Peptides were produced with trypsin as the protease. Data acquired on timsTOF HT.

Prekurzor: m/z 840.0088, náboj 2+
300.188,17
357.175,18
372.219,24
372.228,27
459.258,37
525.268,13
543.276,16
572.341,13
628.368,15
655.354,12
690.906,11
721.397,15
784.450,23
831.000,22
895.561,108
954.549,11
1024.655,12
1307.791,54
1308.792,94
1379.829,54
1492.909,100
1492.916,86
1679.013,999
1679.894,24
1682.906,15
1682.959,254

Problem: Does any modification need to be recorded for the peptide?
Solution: Modifications to report: none.

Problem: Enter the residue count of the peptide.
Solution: It has 16 residues.

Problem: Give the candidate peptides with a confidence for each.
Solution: SVLAGDLKPIIISPQK
Certainty: firm

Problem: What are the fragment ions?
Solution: 372.228 y3; 459.258 y4; 572.341 y5; 895.561 y8; 1308.792 y12; 1379.829 y13; 1492.909 y14; 300.188 b3; 543.276 b6; 784.450 b8; 1307.791 b13; 525.268 b6-H2O; 831.000 precursor-H2O²⁺; 1679.013 precursor; 357.175 LAGD internal

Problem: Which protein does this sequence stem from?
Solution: Thiol-activated cytolysin (D1632_06060, A0A3M7L8V3), residues 100 to 115.

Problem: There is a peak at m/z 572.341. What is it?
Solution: The peak at m/z 572.341 belongs to y5, i.e. the last 5 residues (ISPQK), charge 1+.

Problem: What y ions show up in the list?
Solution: y3, y4, y5, y8, y12, y13 and y14.